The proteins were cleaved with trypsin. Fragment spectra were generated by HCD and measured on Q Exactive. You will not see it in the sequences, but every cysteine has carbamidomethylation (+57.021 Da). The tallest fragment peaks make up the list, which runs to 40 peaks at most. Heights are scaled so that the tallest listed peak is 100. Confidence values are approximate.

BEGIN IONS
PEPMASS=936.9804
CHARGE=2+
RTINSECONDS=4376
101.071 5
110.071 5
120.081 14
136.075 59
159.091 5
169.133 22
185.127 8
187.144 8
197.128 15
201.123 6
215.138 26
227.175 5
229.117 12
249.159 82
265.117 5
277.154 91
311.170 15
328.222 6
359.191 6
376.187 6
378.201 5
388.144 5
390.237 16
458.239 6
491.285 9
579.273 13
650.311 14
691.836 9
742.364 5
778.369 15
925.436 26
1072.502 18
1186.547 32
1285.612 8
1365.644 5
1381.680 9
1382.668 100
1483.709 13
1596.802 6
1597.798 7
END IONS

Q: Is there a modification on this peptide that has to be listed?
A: Yes. On the peptide: a heavy SILAC label on R16.

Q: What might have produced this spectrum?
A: YLLTPVNFFQAGYSSR[+10.0083]
ID confidence: firm

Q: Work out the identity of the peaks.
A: 101.071 is imm(Q); 120.081 is imm(F); 136.075 is imm(Y); 169.133 is internal PV-CO; 185.127 is y1; 187.144 is internal LT-CO; 197.128 is internal PV; 215.138 is internal LT; 227.175 is internal LL; 249.159 is a2; 277.154 is b2; 311.170 is internal PVN; 328.222 is internal LLT; 359.191 is y3; 390.237 is b3; 458.239 is internal PVNF; 491.285 is b4; 579.273 is y5; 650.311 is y6; 691.836 is y12(2+); 742.364 is y13(2+); 778.369 is y7; 925.436 is y8; 1072.502 is y9; 1186.547 is y10; 1285.612 is y11; 1365.644 is y12-NH3; 1382.668 is y12; 1483.709 is y13; 1596.802 is y14; 1597.798 is y14 isotope

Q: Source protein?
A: 5' exonuclease Apollo (DCLRE1B, Q9H816), residues 504 to 519.

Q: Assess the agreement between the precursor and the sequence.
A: With a calculated m/z of 936.9796, the error comes to +0.9 ppm.